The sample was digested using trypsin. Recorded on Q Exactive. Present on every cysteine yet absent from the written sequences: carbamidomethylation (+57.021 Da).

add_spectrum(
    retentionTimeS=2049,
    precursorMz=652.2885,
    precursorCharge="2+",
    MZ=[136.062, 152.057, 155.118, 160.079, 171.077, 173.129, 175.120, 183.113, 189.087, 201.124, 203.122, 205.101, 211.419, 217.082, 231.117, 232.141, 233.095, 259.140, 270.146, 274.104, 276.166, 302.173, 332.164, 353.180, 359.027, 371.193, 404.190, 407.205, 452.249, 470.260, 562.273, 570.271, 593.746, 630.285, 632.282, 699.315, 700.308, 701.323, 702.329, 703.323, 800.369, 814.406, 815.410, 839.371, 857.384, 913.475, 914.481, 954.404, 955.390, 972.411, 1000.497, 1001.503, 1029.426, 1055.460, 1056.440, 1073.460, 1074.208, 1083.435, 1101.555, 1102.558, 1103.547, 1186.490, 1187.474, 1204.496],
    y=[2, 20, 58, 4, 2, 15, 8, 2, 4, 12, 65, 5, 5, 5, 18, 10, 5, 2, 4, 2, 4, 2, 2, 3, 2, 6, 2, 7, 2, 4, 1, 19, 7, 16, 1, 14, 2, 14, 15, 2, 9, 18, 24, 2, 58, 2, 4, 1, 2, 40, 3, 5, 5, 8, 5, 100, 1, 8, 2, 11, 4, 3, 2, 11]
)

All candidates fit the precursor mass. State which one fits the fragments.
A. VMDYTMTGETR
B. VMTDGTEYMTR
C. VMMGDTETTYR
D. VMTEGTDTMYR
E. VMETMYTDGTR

Chosen: B (VMTDGTEYMTR).

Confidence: confident
Ion assignments: 175.120 y1, 189.087 int. TD-CO, 203.122 a2, 205.101 int. MT-CO, 217.082 int. TD, 231.117 b2, 233.095 int. MT, 259.140 y2-NH3, 274.104 int. TDG, 276.166 y2, 332.164 b3, 407.205 y3, 570.271 y4, 593.746 y10-H2O(2+), 699.315 y5, 800.369 y6, 839.371 y7-H2O, 857.384 y7, 954.404 y8-H2O, 955.390 y8-NH3, 972.411 y8, 1056.440 y9-NH3, 1073.460 y9, 1186.490 y10-H2O, 1187.474 y10-NH3, 1204.496 y10